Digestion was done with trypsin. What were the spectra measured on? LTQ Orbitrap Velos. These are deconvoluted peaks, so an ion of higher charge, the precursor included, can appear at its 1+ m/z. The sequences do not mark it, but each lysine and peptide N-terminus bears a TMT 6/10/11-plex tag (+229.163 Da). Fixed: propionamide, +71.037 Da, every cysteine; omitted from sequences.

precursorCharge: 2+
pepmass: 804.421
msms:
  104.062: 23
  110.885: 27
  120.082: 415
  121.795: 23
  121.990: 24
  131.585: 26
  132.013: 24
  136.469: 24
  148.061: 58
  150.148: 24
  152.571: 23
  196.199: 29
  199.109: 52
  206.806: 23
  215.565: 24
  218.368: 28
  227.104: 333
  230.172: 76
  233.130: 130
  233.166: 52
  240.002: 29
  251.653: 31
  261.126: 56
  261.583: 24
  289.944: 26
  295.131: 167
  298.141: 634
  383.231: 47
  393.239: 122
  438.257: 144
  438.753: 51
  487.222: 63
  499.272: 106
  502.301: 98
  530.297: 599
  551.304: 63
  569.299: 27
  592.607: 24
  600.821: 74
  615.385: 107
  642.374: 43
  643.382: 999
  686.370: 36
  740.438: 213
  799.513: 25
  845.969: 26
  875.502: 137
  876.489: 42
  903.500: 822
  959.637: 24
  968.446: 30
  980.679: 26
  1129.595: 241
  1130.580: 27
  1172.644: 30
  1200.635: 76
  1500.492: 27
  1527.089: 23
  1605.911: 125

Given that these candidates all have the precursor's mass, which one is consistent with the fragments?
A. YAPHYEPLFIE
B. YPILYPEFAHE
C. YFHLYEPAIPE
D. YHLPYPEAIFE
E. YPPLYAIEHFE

YHLPYPEAIFE, listed as D.

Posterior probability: 99%
Fragment matches: 148.061 = y1, 295.131 = y2, 393.239 = b1, 530.297 = b2, 643.382 = b3, 740.438 = b4, 903.500 = b5, 1129.595 = b7, 1200.635 = b8, 600.821 = b8++, 502.301 = a2, 615.385 = a3, 875.502 = a5, 1172.644 = a8, 199.109 = internal PE-CO, 227.104 = internal PE, 233.130 = internal PY-CO, 261.126 = internal PY, 298.141 = internal PEA, 487.222 = internal PYPE, 120.082 = immonium F, 230.172 = cleaved tag